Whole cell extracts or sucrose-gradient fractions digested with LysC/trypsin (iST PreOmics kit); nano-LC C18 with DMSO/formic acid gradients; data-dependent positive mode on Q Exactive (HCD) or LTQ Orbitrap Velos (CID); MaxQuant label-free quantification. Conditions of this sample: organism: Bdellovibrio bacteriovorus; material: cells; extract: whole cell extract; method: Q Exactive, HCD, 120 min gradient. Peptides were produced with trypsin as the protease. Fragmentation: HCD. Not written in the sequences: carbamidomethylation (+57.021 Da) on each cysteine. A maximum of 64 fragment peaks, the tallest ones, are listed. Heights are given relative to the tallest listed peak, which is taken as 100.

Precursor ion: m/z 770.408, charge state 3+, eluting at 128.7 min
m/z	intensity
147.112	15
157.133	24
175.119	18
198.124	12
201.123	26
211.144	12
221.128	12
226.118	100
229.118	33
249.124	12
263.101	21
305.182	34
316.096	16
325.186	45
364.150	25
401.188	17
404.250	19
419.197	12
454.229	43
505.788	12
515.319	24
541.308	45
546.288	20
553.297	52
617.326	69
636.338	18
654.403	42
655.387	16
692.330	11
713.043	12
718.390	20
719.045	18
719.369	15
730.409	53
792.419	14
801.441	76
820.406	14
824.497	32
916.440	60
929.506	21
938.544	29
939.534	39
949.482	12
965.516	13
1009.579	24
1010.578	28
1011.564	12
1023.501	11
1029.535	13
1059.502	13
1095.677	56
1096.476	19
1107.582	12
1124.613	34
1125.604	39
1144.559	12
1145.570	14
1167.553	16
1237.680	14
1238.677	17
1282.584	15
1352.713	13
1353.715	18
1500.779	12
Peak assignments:
  147.11 y1 +K
  305.18 y3 +SA
  404.25 y4 +V
  541.31 y5 +H
  824.50 y8 +GIL
  938.54 y9 +N
  1009.58 y10 +A
  1124.61 y11 +D
  1237.68 y12 +I
  1352.71 y13 +D
  201.12 y2-NH3
  1107.58 y11-NH3
  792.42 b8-H2O
  325.19 internal-VPQ
  364.15 internal-TFD
  454.23 internal-PQVE
  553.30 internal-PQVEV
  1010.58 y10 isotope
  1238.68 y12 isotope
  1353.72 y13 isotope
Top candidate: GVPQVEVTFDIDANGILHVSAK
Probability correct: 0.99
Close rivals: none close
Formula: C103H165N27O33
Calculated monoisotopic mass: 2308.2063 Da
Matched intensity: 33%
Backbone bonds with an ion: 10 of 21
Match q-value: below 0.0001
Protein: Chaperone protein DnaK (dnaK, Q6MNF8)
Location: 460-481